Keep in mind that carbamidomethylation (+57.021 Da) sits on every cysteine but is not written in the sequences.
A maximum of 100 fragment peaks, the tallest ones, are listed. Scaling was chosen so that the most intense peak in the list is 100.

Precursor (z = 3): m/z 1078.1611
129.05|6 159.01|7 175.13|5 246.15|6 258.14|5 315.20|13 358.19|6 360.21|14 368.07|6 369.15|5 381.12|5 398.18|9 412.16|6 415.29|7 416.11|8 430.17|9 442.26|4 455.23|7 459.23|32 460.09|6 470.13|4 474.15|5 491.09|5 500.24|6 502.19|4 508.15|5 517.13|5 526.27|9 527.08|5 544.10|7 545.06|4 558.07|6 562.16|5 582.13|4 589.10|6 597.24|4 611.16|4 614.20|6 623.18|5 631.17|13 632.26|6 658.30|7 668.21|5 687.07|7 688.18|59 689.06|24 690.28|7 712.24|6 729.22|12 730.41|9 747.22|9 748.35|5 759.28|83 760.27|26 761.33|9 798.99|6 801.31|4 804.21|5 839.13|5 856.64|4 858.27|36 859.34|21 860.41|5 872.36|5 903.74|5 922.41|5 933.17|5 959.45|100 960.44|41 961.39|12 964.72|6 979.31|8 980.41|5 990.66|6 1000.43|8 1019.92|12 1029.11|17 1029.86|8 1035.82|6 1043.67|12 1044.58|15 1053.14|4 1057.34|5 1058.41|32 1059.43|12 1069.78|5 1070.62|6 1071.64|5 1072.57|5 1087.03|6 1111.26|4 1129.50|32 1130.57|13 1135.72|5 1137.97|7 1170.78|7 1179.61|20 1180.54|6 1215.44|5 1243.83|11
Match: SASSTGANAGAGEDGKADAQNGGEAVTVAGGDVGGAR
Assignment confidence: very high, 99%
Lower-ranked matches: nothing close
Modified residues: none | Theoretical neutral mass: 3231.4624 Da | Precursor mass error: -0.3 ppm | Intensity explained: 60% | Bonds covered: 17 of 36 | Protein match: LD30155p (lost, Q9VN21) | Position in protein: 500-536 | Precursor neutral mass: 3231.461 Da
Explained peaks:
* 159.01 = b2
* 175.13 = y1
* 360.21 = y4
* 416.11 = b5-H2O
* 430.17 = y10 2+
* 459.23 = y5
* 460.09 = y5 isotope
* 491.09 = b6
* 544.10 = b7-H2O
* 562.16 = b7
* 631.17 = y7
* 632.26 = y7 isotope
* 688.18 = y8
* 689.06 = y8 isotope
* 729.22 = b9-H2O
* 747.22 = b9
* 748.35 = b9 isotope
* 759.28 = y9
* 760.27 = y9 isotope
* 804.21 = b10
* 858.27 = y10
* 859.34 = y10 isotope
* 959.45 = y11
* 960.44 = y11 isotope
* 1000.43 = y22 2+
* 1029.11 = y23 2+
* 1058.41 = y12
* 1059.43 = y12 isotope
* 1129.50 = y13
* 1130.57 = y13 isotope
* 1243.83 = y28 2+

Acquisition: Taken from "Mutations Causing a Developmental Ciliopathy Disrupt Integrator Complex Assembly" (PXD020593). The study's record names Drosophila melanogaster and Homo sapiens. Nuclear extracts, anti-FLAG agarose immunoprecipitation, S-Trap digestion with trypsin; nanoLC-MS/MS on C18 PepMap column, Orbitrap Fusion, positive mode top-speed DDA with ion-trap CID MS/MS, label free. Sample details: strain: S2. Digestion was done with trypsin. Data acquired on Orbitrap Fusion. MS2 resolution: low (0.5 m/z tolerance).